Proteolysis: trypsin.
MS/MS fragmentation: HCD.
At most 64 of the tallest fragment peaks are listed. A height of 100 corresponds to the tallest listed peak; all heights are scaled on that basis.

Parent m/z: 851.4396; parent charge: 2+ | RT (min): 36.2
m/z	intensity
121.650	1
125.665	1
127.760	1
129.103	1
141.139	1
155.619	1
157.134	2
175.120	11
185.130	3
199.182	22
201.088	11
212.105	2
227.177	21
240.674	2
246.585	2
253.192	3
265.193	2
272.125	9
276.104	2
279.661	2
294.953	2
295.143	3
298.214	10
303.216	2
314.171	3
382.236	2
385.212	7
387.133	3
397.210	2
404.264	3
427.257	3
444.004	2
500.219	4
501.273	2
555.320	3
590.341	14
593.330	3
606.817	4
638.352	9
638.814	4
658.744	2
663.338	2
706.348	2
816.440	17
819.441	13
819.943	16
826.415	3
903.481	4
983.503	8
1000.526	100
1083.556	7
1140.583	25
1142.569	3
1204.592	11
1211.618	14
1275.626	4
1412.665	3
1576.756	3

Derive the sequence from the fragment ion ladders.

Precursor (2+) at m/z 851.4396: neutral mass 1700.865 Da.

The y series is read from the C-terminus and starts from water plus a proton (19.018):
y1 175.120: +156.102 = R
y2 303.216: +128.096 = K
y3 404.264: +101.048 = T
y4 590.341: +186.077 = W
y6 816.440: +226.099 = maybe E + P; order not shown
y7 903.481: +87.041 = S
y8 1000.526: +97.045 = P
y10 1204.592: +204.066 = maybe G + M(+15.99); order not shown
y11 1275.626: +71.034 = A
End of the y ladder to MH+: 426.25 = unidentified residues

Series: b; read from: N-terminus; start: a proton (1.007):
b2 227.177: +226.170 = a gap consistent with L/I + L/I
b3 298.214: +71.037 = A
b4 427.257: +129.043 = E
b(n) 555.320: +128.063 = maybe Q, or A + G; order not shown
b(n) 983.503: +428.183 = unidentified residues

From b 555.320, y 1204.592 and the neutral mass: 57.03 = G
From b 555.320, y 1000.526 and the neutral mass: 147.03 = M(+15.99)
From b 983.503, y 816.440 and the neutral mass: 97.06 = P
From b 983.503, y 590.341 and the neutral mass: 129.04 = E

So far the sequence reads [226.170]AEAGM[Oxidation]PSPEWTKR, with masses in place of the unread parts.

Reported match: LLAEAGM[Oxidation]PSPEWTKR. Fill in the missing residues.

- LL: calculated 226.168, observed 226.170
Whole peptide: calculated 1700.856 Da, measured 1700.865.

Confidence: confident
Peak labels:
- y8+, 1000.53
- y10-CH4SO+, 1140.58
- a2+, 199.18
- b2+, 227.18
- y6+, 816.44
- precursor-CH4SO++ isotope, 819.94
- y4+, 590.34
- y11-CH4SO+, 1211.62
- precursor-CH4SO++, 819.44
- y1+, 175.12
- y10+, 1204.59
- AE internal, 201.09
- b3+, 298.21
- AEA internal, 272.13
- b7-CH4SO+, 638.35
- b10+, 983.50
- LAEA internal, 385.21
- y7+, 903.48
- y11+, 1275.63
- SPEW internal, 500.22
- LAE internal, 314.17
- b4+, 427.26
- LA internal, 185.13
- y3+, 404.26
- b6+, 555.32
- LA-CO internal, 157.13
- AGM[Oxidation] internal, 276.10
- y2+, 303.22